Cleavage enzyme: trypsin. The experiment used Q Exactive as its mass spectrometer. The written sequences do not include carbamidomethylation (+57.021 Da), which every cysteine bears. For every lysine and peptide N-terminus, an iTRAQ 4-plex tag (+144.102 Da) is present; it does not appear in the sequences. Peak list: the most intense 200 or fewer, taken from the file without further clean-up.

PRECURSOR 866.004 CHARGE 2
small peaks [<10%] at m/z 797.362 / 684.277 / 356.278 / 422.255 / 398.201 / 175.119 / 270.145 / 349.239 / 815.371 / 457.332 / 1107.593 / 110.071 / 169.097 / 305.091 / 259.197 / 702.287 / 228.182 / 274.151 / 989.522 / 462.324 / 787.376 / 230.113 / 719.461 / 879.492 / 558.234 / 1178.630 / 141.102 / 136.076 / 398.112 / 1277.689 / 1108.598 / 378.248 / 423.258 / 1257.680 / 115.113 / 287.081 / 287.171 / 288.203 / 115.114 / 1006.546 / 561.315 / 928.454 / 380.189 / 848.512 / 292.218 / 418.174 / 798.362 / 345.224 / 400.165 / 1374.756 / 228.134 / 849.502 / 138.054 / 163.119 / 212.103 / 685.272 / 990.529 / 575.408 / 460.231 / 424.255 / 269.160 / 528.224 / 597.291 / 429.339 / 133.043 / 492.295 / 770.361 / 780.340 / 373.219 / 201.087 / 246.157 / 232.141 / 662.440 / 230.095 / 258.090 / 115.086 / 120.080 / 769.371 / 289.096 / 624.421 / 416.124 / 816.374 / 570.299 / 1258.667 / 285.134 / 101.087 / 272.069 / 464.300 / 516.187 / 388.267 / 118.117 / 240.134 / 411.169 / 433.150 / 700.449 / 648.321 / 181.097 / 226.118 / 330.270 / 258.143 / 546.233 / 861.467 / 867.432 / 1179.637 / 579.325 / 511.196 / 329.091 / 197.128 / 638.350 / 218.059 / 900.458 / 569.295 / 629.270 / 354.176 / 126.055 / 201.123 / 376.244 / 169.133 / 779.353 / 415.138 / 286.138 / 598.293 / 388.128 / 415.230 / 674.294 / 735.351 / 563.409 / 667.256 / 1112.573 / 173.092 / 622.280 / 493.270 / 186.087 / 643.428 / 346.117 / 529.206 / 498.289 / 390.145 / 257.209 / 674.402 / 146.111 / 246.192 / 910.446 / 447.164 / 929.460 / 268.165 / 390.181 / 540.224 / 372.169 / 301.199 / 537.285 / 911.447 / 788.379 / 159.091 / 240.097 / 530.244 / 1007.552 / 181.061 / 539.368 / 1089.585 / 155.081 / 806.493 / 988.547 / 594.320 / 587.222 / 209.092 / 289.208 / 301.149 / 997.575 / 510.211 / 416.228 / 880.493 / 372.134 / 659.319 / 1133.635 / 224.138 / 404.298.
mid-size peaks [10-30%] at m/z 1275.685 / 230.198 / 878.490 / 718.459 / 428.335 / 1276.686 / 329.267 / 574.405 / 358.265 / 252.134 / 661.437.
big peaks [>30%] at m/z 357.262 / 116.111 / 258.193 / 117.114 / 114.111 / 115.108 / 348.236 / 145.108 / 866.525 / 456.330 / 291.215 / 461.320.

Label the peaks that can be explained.
291.22,y1
348.24,y2
461.32,y3
574.41,y4
661.44,y5
718.46,y6
878.49,y7
1006.55,y8
1107.59,y9
1178.63,y10
1275.69,y11
638.35,y11(2+)
1374.76,y12
258.19,b1
357.26,b2
456.33,b3
624.42,b5
643.43,y5-H2O
700.45,y6-H2O
861.47,y7-NH3
989.52,y8-NH3
1089.59,y9-H2O
1257.68,y11-H2O
1258.67,y11-NH3
230.20,a1
329.27,a2
428.34,a3
141.10,internal PA-CO
155.08,internal AT-H2O
169.10,internal PA
169.13,internal VP-CO
173.09,internal AT
197.13,internal VP
201.12,internal SL
212.10,internal TQ-H2O
218.06,internal CG
230.11,internal TQ
240.13,internal GSL-H2O
252.13,internal PAT-H2O
258.14,internal GSL
268.17,internal VPA
270.15,internal PAT
287.08,internal CGS-H2O
289.10,internal QC
301.15,internal ATQ
305.09,internal CGS
346.12,internal QCG
372.13,internal TQC-H2O
390.15,internal TQC
398.20,internal PATQ
418.17,internal CGSL
433.15,internal QCGS
447.16,internal TQCG
558.23,internal PATQC
133.04,imm(C(cam))
145.11,intact tag
114.11,reporter
115.11,reporter
115.11,reporter
115.11,reporter
116.11,reporter
117.11,reporter
118.12,reporter 13C
146.11,intact tag 13C
259.20,b1 13C
292.22,y1 13C
330.27,a2 13C
349.24,y2 13C
358.27,b2 13C
429.34,a3 13C
457.33,b3 13C
462.32,y3 13C
575.41,y4 13C
662.44,y5 13C
719.46,y6 13C
879.49,y7 13C
880.49,y7 13C2
990.53,y8-NH3 13C
1007.55,y8 13C
1108.60,y9 13C
1179.64,y10 13C
1276.69,y11 13C
1277.69,y11 13C2

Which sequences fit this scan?
LVVPATQCGSLIGK (confidence 99%)